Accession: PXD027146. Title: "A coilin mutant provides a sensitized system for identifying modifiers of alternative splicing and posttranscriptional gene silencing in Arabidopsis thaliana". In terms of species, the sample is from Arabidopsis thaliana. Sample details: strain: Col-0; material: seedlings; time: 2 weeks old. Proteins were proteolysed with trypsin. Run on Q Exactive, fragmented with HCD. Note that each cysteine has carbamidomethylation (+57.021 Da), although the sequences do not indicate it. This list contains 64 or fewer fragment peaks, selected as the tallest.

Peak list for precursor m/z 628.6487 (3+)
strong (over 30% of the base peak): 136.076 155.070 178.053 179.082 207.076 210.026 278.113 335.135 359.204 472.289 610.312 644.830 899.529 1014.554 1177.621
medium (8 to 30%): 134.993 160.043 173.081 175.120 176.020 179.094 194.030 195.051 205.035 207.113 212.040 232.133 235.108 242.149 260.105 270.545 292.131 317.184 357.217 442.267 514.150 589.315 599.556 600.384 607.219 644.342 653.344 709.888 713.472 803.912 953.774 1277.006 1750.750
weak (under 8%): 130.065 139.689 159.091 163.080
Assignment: [+43.0058]-YAGMLQYDGELKLPSR, probability 85%
Modified residues: carbamylation on the N-terminus; Elemental formula: C83H130N22O26S; Monoisotopic mass: 1882.9247 Da; Precursor error: -0.2 ppm; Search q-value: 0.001
Peak annotations: 136.08 immonium Y; 175.12 y1; 179.08 a1; 207.08 b1; 242.15 LQ internal; 260.11 b2-H2O; 278.11 b2; 292.13 QY internal; 335.14 b3; 359.20 y3; 472.29 y4; 589.32 y10++; 600.38 y5; 644.34 y11-H2O++; 644.83 y11-NH3++; 653.34 y11++; 709.89 y12++; 713.47 y6; 803.91 y14++; 899.53 y8; 1014.55 y9; 1177.62 y10